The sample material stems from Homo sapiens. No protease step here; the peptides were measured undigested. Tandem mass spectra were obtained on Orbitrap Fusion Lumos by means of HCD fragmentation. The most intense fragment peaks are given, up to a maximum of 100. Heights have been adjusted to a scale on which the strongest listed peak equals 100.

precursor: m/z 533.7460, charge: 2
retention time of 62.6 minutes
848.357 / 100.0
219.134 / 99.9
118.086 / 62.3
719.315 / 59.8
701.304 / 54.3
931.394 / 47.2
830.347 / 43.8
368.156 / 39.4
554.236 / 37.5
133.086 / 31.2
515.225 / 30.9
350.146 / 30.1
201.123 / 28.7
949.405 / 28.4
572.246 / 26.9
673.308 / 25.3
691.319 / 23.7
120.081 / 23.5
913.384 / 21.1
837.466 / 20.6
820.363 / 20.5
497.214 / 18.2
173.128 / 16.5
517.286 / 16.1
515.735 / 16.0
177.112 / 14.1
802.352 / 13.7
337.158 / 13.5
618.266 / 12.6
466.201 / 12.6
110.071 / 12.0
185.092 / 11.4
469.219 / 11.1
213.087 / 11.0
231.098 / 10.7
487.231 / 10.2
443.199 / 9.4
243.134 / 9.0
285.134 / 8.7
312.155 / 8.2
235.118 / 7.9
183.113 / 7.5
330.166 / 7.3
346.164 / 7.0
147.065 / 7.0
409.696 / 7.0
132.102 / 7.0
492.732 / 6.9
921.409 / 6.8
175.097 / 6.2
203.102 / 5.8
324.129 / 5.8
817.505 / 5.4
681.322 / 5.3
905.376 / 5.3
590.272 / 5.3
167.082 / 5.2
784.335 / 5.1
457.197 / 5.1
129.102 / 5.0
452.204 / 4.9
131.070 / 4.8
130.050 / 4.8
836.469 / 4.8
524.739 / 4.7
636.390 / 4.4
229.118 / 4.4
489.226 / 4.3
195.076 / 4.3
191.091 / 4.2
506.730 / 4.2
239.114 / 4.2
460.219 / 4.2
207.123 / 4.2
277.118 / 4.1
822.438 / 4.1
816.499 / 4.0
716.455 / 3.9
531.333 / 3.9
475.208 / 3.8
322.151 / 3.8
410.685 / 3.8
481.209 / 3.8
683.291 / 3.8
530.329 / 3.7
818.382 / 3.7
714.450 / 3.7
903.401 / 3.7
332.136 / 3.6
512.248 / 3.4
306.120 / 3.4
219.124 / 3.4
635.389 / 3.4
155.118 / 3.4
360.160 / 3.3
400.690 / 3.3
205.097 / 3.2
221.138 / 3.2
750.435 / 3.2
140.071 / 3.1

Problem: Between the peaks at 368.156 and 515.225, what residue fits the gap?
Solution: The two peaks differ by 147.069; this matches phenylalanine (F), residue mass 147.068.

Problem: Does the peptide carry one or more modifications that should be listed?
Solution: Modifications to report: none.

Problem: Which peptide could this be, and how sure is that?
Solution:
1. ETHFGFETV (0.99)

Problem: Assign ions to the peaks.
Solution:
- 118.086: y1+
- 219.134: y2+
- 231.098: b2+
- 368.156: b3+
- 515.225: b4+
- 572.246: b5+
- 719.315: b6+
- 360.160: b6++
- 848.357: b7+
- 949.405: b8+
- 475.208: b8++
- 201.123: y2-H2O+
- 330.166: y3-H2O+
- 681.322: y6-H2O+
- 818.382: y7-H2O+
- 409.696: y7-H2O++
- 460.219: y8-H2O++
- 213.087: b2-H2O+
- 350.146: b3-H2O+
- 497.214: b4-H2O+
- 554.236: b5-H2O+
- 701.304: b6-H2O+
- 830.347: b7-H2O+
- 931.394: b8-H2O+
- 466.201: b8-H2O++
- 203.102: a2+
- 487.231: a4+
- 691.319: a6+
- 820.363: a7+
- 921.409: a8+
- 524.739: p-H2O++
- 205.097: internal-FG
- 239.114: internal-TH
- 277.118: internal-FE
- 285.134: internal-HF
- 481.209: internal-FGFE
- 489.226: internal-HFGF
- 110.071: imm H
- 120.081: imm F

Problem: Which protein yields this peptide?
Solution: 2-methoxy-6-polyprenyl-1,4-benzoquinol methylase, mitochondrial (COQ5, Q5HYK3), residues 51 to 59.